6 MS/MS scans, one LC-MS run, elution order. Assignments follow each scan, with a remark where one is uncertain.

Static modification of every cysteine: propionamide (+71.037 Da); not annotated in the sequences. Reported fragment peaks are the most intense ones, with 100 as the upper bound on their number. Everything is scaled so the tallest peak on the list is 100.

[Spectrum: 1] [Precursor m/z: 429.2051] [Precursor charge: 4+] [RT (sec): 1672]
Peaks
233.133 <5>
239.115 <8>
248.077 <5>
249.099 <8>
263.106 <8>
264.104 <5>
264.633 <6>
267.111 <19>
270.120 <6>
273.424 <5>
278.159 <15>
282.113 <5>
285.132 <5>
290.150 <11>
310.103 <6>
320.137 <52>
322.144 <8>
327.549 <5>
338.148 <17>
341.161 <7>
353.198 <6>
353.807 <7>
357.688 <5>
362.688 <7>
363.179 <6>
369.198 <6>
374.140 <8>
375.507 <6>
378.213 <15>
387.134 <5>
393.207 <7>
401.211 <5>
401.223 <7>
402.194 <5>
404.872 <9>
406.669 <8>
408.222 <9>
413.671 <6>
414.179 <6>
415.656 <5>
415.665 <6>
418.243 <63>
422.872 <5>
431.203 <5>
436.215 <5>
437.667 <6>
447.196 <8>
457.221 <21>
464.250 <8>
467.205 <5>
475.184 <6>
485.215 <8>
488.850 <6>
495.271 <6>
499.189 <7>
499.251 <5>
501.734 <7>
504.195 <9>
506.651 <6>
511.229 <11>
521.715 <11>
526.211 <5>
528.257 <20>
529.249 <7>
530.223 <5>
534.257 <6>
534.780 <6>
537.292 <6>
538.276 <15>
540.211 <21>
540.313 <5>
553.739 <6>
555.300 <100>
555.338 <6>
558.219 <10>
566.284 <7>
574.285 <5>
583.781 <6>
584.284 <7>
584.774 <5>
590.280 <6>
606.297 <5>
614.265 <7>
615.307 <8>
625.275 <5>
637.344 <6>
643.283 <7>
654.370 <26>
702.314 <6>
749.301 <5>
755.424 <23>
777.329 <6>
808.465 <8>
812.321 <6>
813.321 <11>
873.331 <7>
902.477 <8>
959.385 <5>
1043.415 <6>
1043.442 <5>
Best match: HEAFET[Dehydrated]DFTVHKDR, uncertain; alternatively HEAFETD[Dehydrated]FTVHKDR, outside chance; alternatively HEAFE[Dehydrated]TDFTVHKDR, outside chance
The site of the modification is ambiguous.
Protein: Spectrin alpha chain, non-erythrocytic 1 (SPTAN1, Q13813)
Position in protein: 1912-1925
Species: Homo sapiens
Ion assignments for the first candidate:
239.115 a2
249.099 b2-H2O
263.106 DF internal
267.111 b2
290.150 y2
320.137 b3-H2O
338.148 b3
378.213 y6 2+
401.211 y3-NH3
406.669 b7 2+
418.243 y3
457.221 a4
467.205 b4-H2O
475.184 FET[Dehydrated]D internal
485.215 b4
521.715 b9-H2O 2+
537.292 y4-H2O
538.276 y4-NH3
555.300 y4
606.297 y10-H2O 2+
614.265 b5
615.307 y10 2+
637.344 y5-NH3
654.370 y5
755.424 y6
812.321 b7
902.477 y7
959.385 b8

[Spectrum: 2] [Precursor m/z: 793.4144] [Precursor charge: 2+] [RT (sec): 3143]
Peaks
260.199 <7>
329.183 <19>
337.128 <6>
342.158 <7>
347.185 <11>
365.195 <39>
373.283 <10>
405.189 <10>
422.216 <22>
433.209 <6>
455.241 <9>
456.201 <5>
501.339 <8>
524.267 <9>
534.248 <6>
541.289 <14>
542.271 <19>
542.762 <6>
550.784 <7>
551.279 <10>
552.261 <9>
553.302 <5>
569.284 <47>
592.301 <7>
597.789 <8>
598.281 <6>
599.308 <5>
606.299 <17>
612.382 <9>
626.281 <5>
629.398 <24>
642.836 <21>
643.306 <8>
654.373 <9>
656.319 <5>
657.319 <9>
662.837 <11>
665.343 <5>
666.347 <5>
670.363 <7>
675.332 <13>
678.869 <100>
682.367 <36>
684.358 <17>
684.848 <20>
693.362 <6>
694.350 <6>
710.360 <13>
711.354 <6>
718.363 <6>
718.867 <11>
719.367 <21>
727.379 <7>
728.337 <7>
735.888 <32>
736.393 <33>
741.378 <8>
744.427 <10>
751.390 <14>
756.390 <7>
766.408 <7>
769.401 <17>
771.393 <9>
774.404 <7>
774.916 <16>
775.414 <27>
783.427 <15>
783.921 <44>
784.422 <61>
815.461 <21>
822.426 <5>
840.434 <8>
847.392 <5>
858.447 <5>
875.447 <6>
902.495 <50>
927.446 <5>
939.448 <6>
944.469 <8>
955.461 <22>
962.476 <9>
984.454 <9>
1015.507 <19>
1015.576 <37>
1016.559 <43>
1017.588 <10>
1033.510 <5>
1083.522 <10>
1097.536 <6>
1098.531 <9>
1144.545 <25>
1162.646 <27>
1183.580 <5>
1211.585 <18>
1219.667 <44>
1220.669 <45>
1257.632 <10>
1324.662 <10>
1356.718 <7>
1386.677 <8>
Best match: no confident match

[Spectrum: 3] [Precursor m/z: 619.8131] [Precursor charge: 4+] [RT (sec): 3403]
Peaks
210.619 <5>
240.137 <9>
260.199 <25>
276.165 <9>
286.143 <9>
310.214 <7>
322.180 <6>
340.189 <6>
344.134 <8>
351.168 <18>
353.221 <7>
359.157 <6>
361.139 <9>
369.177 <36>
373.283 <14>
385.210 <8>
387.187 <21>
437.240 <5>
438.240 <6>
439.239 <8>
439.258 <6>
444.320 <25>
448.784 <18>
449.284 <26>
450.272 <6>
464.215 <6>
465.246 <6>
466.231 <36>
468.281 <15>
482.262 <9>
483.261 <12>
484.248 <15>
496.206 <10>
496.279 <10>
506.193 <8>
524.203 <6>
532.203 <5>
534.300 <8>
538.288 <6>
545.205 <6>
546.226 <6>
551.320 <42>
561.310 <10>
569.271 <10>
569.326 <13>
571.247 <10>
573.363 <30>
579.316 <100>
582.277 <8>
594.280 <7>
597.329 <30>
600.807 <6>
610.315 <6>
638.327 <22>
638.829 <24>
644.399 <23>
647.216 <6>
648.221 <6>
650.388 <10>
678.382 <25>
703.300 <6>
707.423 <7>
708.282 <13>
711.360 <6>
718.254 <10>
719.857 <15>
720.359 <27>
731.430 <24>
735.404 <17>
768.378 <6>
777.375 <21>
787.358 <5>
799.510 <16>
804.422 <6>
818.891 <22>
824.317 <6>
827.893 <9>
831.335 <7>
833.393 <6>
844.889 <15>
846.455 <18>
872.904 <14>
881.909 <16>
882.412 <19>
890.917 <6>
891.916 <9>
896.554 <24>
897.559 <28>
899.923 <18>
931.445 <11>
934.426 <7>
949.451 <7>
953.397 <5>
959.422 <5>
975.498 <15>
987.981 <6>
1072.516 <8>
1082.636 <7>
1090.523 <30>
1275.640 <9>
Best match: none found

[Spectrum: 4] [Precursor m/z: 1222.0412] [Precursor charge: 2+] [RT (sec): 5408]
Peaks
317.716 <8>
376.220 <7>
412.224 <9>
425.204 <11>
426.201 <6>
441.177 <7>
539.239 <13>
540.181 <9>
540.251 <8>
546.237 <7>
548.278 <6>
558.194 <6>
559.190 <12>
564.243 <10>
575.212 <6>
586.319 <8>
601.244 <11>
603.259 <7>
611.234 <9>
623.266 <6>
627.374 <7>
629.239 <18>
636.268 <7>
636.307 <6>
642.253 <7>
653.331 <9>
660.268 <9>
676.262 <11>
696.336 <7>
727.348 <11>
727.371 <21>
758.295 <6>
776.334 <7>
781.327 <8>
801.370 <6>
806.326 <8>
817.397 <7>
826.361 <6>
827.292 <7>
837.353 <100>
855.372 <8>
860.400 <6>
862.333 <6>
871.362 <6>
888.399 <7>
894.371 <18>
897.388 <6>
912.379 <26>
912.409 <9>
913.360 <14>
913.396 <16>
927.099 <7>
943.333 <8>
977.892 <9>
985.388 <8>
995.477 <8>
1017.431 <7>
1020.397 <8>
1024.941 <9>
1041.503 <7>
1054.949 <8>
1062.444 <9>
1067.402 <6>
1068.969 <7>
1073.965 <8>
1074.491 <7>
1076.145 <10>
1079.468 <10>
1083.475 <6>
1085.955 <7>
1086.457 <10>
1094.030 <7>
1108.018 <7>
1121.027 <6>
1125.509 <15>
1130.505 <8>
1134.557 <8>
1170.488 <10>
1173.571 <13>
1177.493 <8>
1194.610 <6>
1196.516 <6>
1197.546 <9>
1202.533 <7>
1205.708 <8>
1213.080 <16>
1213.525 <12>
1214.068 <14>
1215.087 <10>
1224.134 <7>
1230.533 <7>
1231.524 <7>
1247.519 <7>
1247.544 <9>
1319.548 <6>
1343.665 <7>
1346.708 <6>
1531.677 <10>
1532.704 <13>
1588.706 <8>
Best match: VYINYYDMNAANVGW[Oxidation]NNSTFA, uncertain
Ion assignments:
376.220 b3
425.204 y4
441.177 NYY internal
539.239 y5
636.268 y6-NH3
636.307 b5-NH3
653.331 b5
837.353 y7-H2O
855.372 y7
894.371 y8-H2O
912.379 y8
913.396 b7-H2O
1062.444 b8
1125.509 y10
1196.516 y11
1213.525 p-NH3 2+
1230.533 b10-NH3
1247.544 b10
1531.677 b13
1588.706 b14

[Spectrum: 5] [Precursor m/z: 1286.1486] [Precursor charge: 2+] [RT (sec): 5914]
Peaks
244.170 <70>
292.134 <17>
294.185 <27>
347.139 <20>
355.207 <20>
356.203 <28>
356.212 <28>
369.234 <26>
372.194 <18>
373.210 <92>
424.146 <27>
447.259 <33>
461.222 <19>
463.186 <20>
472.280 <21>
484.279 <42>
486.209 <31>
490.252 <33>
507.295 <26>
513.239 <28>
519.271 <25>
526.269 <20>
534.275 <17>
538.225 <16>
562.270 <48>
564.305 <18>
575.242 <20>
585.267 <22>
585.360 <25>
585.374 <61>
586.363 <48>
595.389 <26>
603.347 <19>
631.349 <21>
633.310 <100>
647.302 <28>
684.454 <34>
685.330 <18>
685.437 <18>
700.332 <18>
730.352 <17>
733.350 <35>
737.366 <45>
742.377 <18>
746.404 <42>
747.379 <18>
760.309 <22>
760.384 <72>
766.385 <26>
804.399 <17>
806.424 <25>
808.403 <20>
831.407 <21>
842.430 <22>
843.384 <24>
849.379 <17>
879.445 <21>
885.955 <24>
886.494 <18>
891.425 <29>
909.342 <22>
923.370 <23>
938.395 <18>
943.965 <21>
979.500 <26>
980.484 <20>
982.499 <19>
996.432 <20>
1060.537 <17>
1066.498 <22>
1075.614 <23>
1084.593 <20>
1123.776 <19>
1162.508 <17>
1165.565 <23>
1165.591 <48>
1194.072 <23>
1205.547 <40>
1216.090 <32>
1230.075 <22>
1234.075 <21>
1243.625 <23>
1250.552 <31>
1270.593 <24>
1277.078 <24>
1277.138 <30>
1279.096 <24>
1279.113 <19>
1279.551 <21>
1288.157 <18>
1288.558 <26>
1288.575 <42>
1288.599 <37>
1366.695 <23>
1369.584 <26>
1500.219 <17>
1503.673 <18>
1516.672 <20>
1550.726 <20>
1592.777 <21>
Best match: LEQLFEMADQYQYQ[Deamidated]VVLVEPK, favoured; alternatively LEQLFEMADQYQYQVVLVEPK picked at isotope +1, outside chance
A deamidated peptide is hard to tell from a heavier isotope of the unmodified one.
Protein: 2',3'-cyclic-nucleotide 3'-phosphodiesterase (CNP, P09543)
Position in protein: 131-151
Species: Homo sapiens
Ion assignments for the first candidate:
244.170 y2
373.210 y3
472.280 y4
484.279 b4
585.360 y5
631.349 b5
742.377 b6-H2O
760.384 b6
891.425 b7
1075.614 y9
1205.547 b10
1277.138 p-H2O 2+
1592.777 y13-NH3

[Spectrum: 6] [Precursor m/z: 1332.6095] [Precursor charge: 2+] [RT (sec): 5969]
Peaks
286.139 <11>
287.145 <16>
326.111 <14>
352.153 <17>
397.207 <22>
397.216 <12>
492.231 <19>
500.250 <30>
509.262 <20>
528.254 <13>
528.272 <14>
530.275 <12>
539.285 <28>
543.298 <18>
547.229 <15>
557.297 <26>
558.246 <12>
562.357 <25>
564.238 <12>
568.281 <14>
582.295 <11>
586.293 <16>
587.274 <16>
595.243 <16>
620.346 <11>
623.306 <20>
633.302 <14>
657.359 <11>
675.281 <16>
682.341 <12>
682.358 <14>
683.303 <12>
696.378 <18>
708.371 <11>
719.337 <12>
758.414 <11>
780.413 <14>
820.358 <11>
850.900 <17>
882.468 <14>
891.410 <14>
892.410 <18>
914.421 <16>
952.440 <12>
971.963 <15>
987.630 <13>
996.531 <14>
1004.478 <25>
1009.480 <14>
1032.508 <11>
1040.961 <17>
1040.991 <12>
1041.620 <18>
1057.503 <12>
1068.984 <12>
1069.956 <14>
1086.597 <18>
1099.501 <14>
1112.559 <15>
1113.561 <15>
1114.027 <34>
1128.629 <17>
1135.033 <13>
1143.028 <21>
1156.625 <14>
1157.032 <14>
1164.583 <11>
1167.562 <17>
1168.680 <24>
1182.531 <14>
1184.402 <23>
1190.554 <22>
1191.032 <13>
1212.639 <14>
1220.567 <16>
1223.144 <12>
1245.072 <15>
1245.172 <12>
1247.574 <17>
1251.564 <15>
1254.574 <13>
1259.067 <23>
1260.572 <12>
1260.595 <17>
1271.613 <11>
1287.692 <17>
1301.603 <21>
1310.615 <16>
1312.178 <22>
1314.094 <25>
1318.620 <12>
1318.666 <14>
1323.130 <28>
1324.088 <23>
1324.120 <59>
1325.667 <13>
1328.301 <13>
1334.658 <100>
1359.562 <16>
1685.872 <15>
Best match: GVEIEGPLSTETNW[Dioxidation]DIAHMISGFE, outside chance
Ion assignments:
286.139 b3
352.153 y3
528.272 b5
682.341 b7
683.303 y6
820.358 y7
882.468 b9
891.410 y8
1004.478 y9
1068.984 y19 2+
1112.559 b11
1113.561 b11 iso1
1157.032 b21 2+
1254.574 y22 2+
1259.067 b23 2+
1310.615 b13-NH3
1324.088 p-NH3 2+

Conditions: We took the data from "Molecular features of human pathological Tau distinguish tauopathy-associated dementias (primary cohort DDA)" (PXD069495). Source species: Homo sapiens. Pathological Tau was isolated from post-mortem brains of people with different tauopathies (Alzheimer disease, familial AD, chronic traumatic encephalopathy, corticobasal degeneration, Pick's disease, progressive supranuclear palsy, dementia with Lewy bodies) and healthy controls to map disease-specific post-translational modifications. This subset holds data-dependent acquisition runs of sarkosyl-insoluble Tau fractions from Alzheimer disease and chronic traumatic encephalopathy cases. Experimental condition: material: cerebral cortex; clinical group: Alzheimer disease; extract: sarkosyl-insoluble fraction. Cleavage enzyme: trypsin. Mass spectrometer: timsTOF Pro.